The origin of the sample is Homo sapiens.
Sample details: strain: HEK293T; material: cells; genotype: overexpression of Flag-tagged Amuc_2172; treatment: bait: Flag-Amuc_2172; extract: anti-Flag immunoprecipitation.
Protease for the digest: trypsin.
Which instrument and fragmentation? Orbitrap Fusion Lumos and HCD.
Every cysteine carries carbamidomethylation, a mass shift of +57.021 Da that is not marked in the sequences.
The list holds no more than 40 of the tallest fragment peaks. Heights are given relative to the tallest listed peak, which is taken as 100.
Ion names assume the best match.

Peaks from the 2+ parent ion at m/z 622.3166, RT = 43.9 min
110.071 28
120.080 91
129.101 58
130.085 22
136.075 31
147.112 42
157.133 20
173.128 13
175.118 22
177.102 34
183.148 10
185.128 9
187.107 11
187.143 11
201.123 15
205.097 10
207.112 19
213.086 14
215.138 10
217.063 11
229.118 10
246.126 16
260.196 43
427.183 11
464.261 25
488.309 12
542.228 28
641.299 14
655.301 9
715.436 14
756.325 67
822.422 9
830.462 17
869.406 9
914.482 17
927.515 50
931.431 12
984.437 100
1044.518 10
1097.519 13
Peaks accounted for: 129.10 (y1-H2O) | 130.09 (y1-NH3) | 147.11 (y1) | 217.06 (b2) | 260.20 (y2) | 427.18 (int. PDVD) | 488.31 (y4) | 542.23 (b5) | 641.30 (b6) | 756.33 (b7) | 869.41 (b8) | 914.48 (y8) | 984.44 (b9) | 1097.52 (b10)
What it could be:
1) M(+15.99)S(-18.01)LPDVDLDLK: 85%
2) something unlisted: 15%
Modified residues: oxidation on M1 and dehydration on S2; Molecular formula: C54H90N12O19S; Calculated mass: 1242.6166 Da; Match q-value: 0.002; Protein: Neuroblast differentiation-associated protein AHNAK (AHNAK, Q09666); Position in protein: 1067-1077